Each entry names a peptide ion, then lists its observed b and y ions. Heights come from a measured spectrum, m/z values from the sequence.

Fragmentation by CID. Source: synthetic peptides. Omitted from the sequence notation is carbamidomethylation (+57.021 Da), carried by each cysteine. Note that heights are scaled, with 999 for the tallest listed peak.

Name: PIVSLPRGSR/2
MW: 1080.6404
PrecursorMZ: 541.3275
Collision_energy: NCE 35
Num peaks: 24
175.12 250 y1
211.14 856 b2
262.15 36 y2
286.67 214 y5++
310.21 392 b3
319.17 250 y3
343.21 71 y6++
386.72 143 y7++
397.24 392 b4
410.76 107 b8++
436.26 856 y8++
454.27 357 b9++
475.27 143 y4
492.80 535 y9++
510.33 250 b5
572.33 999 y5
607.38 71 b6
685.41 357 y6
763.48 214 b7
772.44 571 y7
820.50 178 b8
871.51 606 y8
907.54 500 b9
984.59 36 y9

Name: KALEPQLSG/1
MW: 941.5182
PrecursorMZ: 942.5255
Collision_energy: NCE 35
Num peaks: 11
313.22 10 b3
404.21 10 y4
442.27 210 b4
501.27 999 y5
539.32 40 b5
630.31 50 y6
667.38 150 b6
743.39 30 y7
780.46 779 b7
814.43 50 y8
867.49 579 b8

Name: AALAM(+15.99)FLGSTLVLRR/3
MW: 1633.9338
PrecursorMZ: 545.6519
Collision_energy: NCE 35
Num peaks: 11
256.17 89 b3
327.20 44 b4
451.28 133 y8++
474.24 44 b5
507.82 111 y9++
581.36 244 y10++
654.88 511 y11++
690.40 999 y12++
734.39 22 b7
746.94 666 y13++
782.46 44 y14++

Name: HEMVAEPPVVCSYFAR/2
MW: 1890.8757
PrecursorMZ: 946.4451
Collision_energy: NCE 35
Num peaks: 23
267.11 10 b2
398.15 30 b3
497.22 80 b4
568.25 80 b5
598.30 50 y10++
643.32 20 y5
668.80 40 b12++
697.30 450 b6
698.34 50 y12++
794.35 20 b7
803.35 30 y6
813.39 20 y14++
891.40 10 b8
902.42 70 y7
990.47 30 b9
1089.54 20 b10
1098.54 40 y9
1195.59 999 y10
1249.57 10 b11
1324.64 150 y11
1395.67 190 y12
1494.74 80 y13
1625.78 80 y14

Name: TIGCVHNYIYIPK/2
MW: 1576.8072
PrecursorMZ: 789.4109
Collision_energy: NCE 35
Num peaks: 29
244.17 170 y2
357.25 50 y3
432.19 10 b4
473.22 50 b8++
520.31 100 y4
524.28 30 y8++
529.76 10 b9++
531.26 30 b5
573.82 10 y9++
611.29 40 b10++
633.40 60 y5
653.83 70 y10++
667.83 30 b11++
668.32 90 b6
682.34 629 y11++
716.36 40 b12++
738.89 40 y12++
782.36 20 b7
796.46 30 y6
910.50 160 y7
945.42 80 b8
1047.56 320 y8
1058.51 140 b9
1146.63 100 y9
1221.57 240 b10
1306.66 50 y10
1334.66 999 b11
1363.68 80 y11
1431.71 20 b12

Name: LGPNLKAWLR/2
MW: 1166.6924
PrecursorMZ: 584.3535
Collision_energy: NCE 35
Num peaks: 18
175.12 30 y1
288.20 30 y2
337.21 20 y5++
382.21 40 b4
450.77 120 y7++
474.28 120 y3
495.29 70 b5
499.30 999 y8++
527.81 599 y9++
545.32 320 y4
623.39 30 b6
673.41 340 y5
694.42 40 b7
786.50 120 y6
880.50 20 b8
900.54 50 y7
993.59 50 b9
997.59 30 y8

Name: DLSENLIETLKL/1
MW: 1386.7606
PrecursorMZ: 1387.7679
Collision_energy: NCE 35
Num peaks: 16
445.19 21 b4
474.33 118 y4
559.24 86 b5
603.37 419 y5
672.32 634 b6
716.46 269 y6
785.40 505 b7
829.54 107 y7
914.45 247 b8
943.58 344 y8
1015.49 623 b9
1072.62 107 y9
1128.58 559 b10
1159.66 279 y10
1256.67 161 b11
1272.74 999 y11

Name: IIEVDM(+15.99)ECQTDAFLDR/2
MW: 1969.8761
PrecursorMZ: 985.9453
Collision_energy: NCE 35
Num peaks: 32
290.15 94 y2
356.22 118 b3
403.23 540 y3
455.29 59 b4
550.30 999 y4
570.31 106 b5
621.34 588 y5
627.77 24 y10++
701.29 59 y11++
717.35 106 b6
736.36 670 y6
758.81 165 y12++
808.34 482 y13++
837.41 599 y7
846.39 341 b7
872.86 776 y14++
929.40 176 y15++
965.47 482 y8
1006.42 153 b8
1125.50 858 y9
1134.48 282 b9
1235.53 235 b10
1254.54 482 y10
1350.56 294 b11
1401.58 411 y11
1421.59 540 b12
1516.60 835 y12
1568.66 447 b13
1615.67 259 y13
1681.74 247 b14
1744.72 82 y14
1796.77 165 b15

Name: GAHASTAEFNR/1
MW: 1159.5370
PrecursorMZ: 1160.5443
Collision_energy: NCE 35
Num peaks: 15
337.16 70 b4
424.19 110 b5
436.23 470 y3
525.24 140 b6
565.27 80 y4
596.28 290 b7
636.31 180 y5
725.32 749 b8
737.36 210 y6
824.39 200 y7
872.39 819 b9
895.43 310 y8
986.43 999 b10
1032.49 290 y9
1103.52 60 y10

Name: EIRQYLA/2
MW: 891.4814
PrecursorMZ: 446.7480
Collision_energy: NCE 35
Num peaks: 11
203.14 80 y2
243.13 40 b2
345.68 60 b5++
366.20 20 y3
382.23 10 y6++
399.24 30 b3
402.22 999 b6++
527.29 20 b4
650.36 60 y5
690.36 220 b5
803.44 70 b6